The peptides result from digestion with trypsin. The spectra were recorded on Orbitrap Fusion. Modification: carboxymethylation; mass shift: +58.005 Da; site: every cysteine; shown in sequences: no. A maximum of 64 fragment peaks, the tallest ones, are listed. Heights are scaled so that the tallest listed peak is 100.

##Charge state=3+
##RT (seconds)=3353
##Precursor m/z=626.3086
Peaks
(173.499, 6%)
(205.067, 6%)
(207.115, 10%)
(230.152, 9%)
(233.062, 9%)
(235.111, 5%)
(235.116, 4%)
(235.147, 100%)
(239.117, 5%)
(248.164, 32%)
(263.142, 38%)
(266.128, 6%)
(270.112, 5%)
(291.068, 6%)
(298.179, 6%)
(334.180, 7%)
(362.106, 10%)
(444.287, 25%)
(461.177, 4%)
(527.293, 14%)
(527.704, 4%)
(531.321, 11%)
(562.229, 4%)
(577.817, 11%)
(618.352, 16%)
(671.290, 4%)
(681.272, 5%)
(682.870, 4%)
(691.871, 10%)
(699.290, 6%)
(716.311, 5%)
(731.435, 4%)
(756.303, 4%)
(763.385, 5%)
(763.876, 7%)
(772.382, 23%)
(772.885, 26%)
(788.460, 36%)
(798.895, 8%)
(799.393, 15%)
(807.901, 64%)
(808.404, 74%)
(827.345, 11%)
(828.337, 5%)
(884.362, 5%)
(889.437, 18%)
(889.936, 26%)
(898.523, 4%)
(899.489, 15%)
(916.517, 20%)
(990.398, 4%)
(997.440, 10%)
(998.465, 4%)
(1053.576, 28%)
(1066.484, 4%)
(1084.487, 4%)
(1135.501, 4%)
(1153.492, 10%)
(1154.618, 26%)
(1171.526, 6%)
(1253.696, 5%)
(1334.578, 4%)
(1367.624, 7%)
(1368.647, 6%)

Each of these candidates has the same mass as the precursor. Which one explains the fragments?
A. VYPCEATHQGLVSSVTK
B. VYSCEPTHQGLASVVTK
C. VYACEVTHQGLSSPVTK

Candidate C.

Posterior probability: 99%
Assigned peaks: 205.067 = int(AC-CO), 207.115 = int(YA-CO), 230.152 = y2-H2O, 233.062 = int(AC), 235.111 = int(YA), 235.147 = a2, 239.117 = int(TH), 248.164 = y2, 263.142 = b2, 266.128 = int(HQ), 291.068 = int(CE), 298.179 = int(PVT), 334.180 = b3, 362.106 = int(ACE), 444.287 = y4, 461.177 = int(ACEV), 527.293 = y10^2, 531.321 = y5, 577.817 = y11^2, 618.352 = y6, 682.870 = y13-H2O^2, 691.871 = y13^2, 731.435 = y7, 763.385 = y14-H2O^2, 763.876 = y14-NH3^2, 772.382 = y14^2, 772.885 = y14^2 13C, 788.460 = y8, 798.895 = y15-H2O^2, 799.393 = y15-NH3^2, 807.901 = y15^2, 808.404 = y15^2 13C, 889.437 = y16^2, 889.936 = y16^2 13C, 899.489 = y9-NH3, 916.517 = y9, 1053.576 = y10, 1154.618 = y11, 1253.696 = y12